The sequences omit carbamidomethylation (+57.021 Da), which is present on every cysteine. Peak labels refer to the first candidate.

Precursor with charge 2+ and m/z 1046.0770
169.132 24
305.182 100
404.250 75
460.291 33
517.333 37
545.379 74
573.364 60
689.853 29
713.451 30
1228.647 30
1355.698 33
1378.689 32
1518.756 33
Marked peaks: 305.182 y3 +ASK; 404.250 y4 +V; 517.333 y5 +I; 713.451 y7 +PV; 1355.698 y13; 1518.756 y14 +Y; 460.291 b4; 573.364 b5 +I; 1378.689 b12; 689.853 b12++; 545.379 a5
Proposed peptide: KFALIYQEVDGNPVIVASK
Reliability: 90%
Modified residues: none
Molecular formula: C97H155N23O28
Error: -0.8 ppm
Intensity explained: 91%
Bond coverage: 7 of 18
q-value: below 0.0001
Protein: Nitroreductase (RAM_35585, A0A9R0P3I8)
Protein's organism: Amycolatopsis mediterranei
Observed mass: 2090.139 Da

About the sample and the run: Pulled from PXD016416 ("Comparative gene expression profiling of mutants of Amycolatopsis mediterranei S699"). The sample was prepared from Amycolatopsis mediterranei S699. Enzymatic digestion was performed using trypsin. Spectrometer: Q Exactive.